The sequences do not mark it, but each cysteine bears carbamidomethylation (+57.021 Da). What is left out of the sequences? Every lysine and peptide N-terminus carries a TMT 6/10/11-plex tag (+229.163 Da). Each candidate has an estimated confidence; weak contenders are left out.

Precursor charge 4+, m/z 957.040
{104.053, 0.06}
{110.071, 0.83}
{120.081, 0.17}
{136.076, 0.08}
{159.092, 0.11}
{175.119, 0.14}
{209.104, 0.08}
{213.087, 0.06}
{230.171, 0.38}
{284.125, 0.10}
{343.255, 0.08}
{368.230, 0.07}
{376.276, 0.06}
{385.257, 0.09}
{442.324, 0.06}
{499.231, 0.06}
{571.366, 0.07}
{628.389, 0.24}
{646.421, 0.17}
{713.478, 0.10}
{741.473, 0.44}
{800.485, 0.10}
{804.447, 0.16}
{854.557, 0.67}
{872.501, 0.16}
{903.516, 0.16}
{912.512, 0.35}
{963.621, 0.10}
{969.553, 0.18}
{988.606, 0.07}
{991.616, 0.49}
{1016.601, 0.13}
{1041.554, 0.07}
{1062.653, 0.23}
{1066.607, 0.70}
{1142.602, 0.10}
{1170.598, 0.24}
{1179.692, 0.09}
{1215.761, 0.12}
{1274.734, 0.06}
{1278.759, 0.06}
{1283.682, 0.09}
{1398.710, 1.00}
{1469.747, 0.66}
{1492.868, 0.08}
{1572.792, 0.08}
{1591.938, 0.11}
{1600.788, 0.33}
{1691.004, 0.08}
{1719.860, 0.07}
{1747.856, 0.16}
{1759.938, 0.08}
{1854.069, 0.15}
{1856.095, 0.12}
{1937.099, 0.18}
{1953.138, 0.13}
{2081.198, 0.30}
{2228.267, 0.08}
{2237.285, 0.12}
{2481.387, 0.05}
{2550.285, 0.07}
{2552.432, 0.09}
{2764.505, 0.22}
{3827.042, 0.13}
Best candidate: LVEGILHAPDAGWGNLVYVVNYPKDNKR
Chance of being right: 99%
Alternative assignments: -
PTMs: only the fixed ones | Elemental formula: C168[13C]12H281N42[15N]3O46 | Theoretical neutral mass: 3824.1346 Da | Share of listed intensity explained: 45% | Bond coverage: 19 of 27 | Observed mass: 3824.131 Da | Residues whose order the peaks leave open: P9-D10, A11-W13, G14-N15, N21-Y22, P23-D25, N26-K27
Fragment ions:
- immonium H, 110.071
- b6, 854.557
- b7, 991.616
- b5, 741.473
- whole tag, 230.171
- b4, 628.389
- b8, 1062.653
- y3, 646.421
- y11, 1854.069
- y1, 175.119
- y12, 1953.138
- y6, 1215.761
- y15, 2237.285
- immonium W, 159.092
- y9, 1591.938
- a7, 963.621
- internal APD, 284.125
- a5, 713.478
- b1, 343.255
- y8, 1492.868
- y10, 1691.004
- immonium Y, 136.076
- b15, 1759.938
- internal HA, 209.104
- b3, 571.366
- internal PD, 213.087
- b10, 1274.734
- b2, 442.324

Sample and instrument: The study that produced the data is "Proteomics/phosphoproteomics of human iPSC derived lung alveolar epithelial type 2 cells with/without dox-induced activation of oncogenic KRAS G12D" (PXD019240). Organism: Homo sapiens. The sample: strain: iPSC line with NKX2-1 GFP and SFTPC tdTomato reporters; material: iPSC-derived alveolar epithelial type 2 cells; genotype: doxycycline-inducible KRAS G12D in AAVS1; extract: whole proteome; tmt mix: doxycycline vs vehicle. The peptides result from digestion with trypsin. The measurements were made on Q Exactive HF-X. Note that fragments of known charge are reported as if singly charged.